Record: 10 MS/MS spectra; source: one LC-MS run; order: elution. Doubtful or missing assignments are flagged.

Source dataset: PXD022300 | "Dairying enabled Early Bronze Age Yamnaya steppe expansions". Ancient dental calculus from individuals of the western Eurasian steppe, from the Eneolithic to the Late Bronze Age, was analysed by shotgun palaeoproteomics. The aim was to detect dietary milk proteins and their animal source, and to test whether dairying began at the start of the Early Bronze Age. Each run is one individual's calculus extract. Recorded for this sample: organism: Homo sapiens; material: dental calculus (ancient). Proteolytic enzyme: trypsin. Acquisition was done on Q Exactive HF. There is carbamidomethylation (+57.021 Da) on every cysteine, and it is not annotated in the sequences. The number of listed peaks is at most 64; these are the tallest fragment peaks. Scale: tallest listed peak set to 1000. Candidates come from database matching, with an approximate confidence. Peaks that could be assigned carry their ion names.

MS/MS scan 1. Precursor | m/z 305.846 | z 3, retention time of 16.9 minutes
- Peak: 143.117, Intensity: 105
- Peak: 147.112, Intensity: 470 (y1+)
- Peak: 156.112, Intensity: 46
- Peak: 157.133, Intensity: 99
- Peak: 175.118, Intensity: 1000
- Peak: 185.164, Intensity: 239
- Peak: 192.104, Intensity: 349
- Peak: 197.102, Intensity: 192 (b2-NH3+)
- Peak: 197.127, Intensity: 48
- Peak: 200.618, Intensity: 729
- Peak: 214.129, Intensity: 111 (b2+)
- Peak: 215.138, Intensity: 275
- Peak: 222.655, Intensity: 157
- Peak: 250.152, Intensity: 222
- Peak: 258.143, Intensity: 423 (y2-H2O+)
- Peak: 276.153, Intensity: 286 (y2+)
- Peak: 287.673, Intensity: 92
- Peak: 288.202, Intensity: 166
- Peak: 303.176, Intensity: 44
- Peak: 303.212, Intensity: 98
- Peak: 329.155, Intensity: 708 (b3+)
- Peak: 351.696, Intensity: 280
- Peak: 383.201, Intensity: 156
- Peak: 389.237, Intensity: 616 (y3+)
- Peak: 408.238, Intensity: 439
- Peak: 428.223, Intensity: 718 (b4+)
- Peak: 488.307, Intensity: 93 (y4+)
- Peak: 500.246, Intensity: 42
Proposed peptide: GRN(+0.98)VVLEK (99%)
Matched intensity: 44%; Bond coverage: 6 of 7

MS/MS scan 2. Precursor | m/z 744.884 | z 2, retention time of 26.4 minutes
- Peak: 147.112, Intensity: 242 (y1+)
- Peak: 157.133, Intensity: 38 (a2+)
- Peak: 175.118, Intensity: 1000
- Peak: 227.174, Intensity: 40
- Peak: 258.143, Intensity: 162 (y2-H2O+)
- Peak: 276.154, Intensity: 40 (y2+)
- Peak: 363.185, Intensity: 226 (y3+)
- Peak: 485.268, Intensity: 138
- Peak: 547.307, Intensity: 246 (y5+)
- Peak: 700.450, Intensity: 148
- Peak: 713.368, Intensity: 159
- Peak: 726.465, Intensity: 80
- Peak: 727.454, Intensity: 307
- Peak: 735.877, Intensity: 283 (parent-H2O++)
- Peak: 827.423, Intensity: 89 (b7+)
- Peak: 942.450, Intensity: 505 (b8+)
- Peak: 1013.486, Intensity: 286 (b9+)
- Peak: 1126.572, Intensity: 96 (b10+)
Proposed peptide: AIQ(+0.98)RDIEDALSEK (90%)
Matched intensity: 54%; Bond coverage: 6 of 12

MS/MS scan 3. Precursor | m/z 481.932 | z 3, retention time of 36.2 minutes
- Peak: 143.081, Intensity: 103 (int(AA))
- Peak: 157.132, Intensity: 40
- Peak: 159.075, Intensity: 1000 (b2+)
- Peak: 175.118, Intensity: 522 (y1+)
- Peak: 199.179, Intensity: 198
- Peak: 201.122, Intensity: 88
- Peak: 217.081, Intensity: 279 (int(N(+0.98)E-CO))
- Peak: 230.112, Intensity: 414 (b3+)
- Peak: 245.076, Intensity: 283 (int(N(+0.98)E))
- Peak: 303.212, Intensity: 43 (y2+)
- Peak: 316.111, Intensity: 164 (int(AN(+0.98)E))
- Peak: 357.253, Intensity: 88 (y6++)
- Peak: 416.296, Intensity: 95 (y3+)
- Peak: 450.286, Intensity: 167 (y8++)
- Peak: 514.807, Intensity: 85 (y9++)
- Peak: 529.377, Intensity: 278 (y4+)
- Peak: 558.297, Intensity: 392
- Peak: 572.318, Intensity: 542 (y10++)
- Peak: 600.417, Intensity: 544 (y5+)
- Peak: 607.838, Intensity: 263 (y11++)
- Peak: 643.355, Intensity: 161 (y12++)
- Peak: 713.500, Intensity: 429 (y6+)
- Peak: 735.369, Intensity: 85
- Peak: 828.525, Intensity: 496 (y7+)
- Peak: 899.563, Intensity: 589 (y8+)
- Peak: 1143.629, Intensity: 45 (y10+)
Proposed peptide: SAAAN(+0.98)EADLALIKR (99%)
Matched intensity: 89%; Bond coverage: 12 of 13

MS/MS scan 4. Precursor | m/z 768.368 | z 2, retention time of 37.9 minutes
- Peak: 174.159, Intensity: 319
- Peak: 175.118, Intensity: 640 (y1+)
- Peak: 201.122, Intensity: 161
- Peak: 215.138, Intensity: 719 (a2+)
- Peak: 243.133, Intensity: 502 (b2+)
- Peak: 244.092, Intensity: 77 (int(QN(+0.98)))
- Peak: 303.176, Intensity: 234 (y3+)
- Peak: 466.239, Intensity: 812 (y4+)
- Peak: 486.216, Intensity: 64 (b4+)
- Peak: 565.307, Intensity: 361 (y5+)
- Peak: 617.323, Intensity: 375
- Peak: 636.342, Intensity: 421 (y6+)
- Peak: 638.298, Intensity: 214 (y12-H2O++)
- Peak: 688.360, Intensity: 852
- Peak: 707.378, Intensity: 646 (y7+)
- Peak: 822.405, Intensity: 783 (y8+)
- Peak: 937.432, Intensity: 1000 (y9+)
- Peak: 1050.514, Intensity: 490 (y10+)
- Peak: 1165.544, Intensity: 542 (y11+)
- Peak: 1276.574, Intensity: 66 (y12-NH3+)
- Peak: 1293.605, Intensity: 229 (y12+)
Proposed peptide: IEQN(+0.98)LDDAAVYAGR (98%)
Matched intensity: 82%; Bond coverage: 11 of 13

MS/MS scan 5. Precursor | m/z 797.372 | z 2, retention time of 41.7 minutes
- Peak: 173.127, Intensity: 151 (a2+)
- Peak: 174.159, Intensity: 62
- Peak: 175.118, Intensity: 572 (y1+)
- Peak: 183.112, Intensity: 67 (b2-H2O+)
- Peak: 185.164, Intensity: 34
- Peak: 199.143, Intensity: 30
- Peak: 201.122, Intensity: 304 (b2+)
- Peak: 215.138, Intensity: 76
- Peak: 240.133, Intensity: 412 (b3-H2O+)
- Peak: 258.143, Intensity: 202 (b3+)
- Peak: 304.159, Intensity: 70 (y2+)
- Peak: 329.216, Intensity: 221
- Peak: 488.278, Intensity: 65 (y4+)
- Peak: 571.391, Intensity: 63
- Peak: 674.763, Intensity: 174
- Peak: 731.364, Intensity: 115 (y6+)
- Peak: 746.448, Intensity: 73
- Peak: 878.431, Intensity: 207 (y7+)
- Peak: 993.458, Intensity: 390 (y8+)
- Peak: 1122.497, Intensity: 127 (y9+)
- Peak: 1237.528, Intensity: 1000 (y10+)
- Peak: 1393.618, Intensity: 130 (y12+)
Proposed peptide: VTGVN(+0.98)EDFNQ(+0.98)ALER (50%); VTGVN(+0.98)EDFN(+0.98)QALER (45%)

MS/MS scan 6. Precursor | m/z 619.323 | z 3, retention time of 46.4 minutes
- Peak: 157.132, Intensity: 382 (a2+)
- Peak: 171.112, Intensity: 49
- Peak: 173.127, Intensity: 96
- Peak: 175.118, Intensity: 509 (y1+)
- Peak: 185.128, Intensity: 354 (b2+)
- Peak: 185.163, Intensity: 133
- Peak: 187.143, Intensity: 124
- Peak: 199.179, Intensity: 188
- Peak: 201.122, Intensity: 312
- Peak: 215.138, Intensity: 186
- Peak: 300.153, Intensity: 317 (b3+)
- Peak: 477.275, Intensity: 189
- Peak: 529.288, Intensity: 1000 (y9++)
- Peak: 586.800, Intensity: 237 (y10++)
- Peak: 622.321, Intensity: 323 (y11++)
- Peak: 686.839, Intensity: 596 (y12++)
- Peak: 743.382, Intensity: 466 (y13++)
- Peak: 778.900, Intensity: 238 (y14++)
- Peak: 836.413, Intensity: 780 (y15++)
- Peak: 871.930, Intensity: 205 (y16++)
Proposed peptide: LADALEAN(+0.98)ADRLVEAQR (90%); LADALEANADRLVEAQ(+0.98)R (5%)
Matched intensity: 81%; Bond coverage: 9 of 16

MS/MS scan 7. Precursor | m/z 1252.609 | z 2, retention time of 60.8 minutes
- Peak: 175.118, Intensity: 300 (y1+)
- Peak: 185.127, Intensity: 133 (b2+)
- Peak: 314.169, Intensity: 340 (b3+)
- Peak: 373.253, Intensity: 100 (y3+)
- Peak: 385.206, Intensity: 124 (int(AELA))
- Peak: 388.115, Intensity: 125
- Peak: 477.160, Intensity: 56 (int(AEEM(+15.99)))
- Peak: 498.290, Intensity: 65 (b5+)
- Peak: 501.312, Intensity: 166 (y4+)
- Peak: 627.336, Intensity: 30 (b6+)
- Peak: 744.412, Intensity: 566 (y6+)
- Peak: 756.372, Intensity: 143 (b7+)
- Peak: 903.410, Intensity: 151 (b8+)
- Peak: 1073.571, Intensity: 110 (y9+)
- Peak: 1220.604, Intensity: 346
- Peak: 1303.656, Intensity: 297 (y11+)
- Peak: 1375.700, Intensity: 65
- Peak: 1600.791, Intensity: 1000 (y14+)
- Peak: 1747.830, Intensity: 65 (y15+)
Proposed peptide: IAELAEEM(+15.99)PEATESEIGWQVVR picked at isotope +1 (98%)
Matched intensity: 87%; Bond coverage: 12 of 21

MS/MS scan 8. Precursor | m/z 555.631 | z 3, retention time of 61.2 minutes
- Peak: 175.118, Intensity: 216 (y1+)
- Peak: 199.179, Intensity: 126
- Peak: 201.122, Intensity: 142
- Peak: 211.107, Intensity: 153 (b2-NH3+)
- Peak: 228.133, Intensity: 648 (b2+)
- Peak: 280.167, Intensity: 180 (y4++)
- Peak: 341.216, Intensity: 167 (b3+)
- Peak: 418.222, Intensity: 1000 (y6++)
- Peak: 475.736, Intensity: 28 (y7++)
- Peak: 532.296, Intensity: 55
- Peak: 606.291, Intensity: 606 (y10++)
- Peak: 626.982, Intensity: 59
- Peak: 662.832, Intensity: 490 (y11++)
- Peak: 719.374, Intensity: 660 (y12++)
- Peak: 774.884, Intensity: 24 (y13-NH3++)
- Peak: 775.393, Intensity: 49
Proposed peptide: VQLIGFGN(+0.98)FEVRER (98%)
Matched intensity: 91%; Bond coverage: 7 of 13

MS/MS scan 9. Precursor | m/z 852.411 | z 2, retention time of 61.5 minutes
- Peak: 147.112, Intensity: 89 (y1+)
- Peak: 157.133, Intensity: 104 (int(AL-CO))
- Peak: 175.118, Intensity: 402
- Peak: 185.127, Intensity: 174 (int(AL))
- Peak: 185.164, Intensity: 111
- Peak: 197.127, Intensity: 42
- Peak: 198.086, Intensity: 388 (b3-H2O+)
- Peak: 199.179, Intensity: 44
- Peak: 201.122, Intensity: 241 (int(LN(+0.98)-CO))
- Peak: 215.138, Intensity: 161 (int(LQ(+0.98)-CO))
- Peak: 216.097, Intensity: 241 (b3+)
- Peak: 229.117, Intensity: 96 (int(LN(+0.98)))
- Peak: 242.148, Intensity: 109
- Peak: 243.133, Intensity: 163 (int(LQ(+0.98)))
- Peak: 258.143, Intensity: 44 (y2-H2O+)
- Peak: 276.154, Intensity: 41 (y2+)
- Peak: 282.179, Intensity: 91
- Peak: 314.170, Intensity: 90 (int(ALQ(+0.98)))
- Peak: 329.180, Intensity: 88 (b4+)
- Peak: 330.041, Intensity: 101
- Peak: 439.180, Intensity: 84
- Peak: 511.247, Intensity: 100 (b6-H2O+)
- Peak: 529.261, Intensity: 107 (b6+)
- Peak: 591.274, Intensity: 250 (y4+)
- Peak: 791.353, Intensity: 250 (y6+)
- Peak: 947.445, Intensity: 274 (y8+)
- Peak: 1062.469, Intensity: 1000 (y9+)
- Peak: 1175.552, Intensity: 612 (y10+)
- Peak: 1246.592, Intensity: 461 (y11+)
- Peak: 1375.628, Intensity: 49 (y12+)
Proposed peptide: GSALQ(+0.98)ALN(+0.98)GVAEWEEK (98%)
Matched intensity: 84%; Bond coverage: 10 of 15

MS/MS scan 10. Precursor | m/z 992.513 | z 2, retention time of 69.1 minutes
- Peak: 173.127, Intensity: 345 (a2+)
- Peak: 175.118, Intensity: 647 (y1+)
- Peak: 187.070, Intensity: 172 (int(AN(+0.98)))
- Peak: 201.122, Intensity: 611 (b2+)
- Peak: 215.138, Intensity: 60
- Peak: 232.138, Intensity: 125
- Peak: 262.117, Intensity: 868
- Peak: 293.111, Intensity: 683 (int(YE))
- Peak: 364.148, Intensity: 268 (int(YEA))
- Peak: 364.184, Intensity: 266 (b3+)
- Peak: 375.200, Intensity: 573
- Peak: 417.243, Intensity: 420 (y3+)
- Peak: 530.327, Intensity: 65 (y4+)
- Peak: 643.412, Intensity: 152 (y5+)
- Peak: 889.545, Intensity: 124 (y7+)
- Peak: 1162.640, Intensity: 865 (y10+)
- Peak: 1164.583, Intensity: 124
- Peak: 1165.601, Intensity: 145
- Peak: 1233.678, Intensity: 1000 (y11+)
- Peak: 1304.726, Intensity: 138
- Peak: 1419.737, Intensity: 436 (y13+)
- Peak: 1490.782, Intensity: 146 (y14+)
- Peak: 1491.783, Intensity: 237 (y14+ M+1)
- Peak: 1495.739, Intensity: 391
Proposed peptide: SLYEAN(+0.98)AAGTDFVLILER picked at isotope +1 (90%)
Matched intensity: 73%; Bond coverage: 11 of 17